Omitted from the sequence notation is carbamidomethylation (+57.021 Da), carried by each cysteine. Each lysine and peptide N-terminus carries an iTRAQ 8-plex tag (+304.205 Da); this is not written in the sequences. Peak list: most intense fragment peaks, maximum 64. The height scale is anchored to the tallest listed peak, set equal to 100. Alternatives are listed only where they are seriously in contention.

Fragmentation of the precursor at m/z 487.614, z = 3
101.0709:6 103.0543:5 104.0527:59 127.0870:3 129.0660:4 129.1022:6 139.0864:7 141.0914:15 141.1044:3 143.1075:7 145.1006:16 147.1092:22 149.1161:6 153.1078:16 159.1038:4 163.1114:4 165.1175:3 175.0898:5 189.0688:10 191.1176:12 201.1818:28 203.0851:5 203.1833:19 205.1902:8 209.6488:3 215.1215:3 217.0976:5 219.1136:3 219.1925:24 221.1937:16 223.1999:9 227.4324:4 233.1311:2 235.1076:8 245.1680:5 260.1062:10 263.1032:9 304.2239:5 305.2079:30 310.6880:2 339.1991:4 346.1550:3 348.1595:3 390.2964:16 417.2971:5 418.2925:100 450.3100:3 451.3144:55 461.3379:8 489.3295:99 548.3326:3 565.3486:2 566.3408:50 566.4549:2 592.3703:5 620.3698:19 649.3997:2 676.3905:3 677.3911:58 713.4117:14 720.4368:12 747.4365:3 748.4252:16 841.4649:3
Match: IAMGAFDK
Confidence: 99%
Modifications: only the fixed ones; Monoisotopic mass: 1459.8318 Da; Source protein: Medium-chain specific acyl-CoA dehydrogenase, mitochondrial (LOC102179380, A0A452EIK9); Position in protein: 317-324; Taxon: Capra hircus; Stretches of unproven order: none
Fragment matches: 418.2925: b1, 489.3295: b2, 104.0527: M immonium, 677.3911: b4, 451.3144: y1, 566.3408: y2, 305.2079: whole tag, 620.3698: b3, 390.2964: a1, 748.4252: b5, 713.4117: y3, 720.4368: a5, 260.1062: int(AMG), 189.0688: int(MG), 461.3379: a2, 101.0709: int(GA-CO), 175.0898: int(AM-CO), 203.0851: int(AM), 592.3703: a3, 129.0660: int(GA), 548.3326: y2-H2O, 841.4649: y5, 649.3997: a4

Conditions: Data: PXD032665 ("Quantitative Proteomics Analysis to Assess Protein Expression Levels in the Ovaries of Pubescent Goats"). The sample was obtained from Capra hircus. Recorded for this sample: strain: Anhui white goat; material: ovary; itraq mix: prepubertal and pubertal ovaries. The proteins were cleaved with trypsin. Note that the instrument was Q Exactive HF.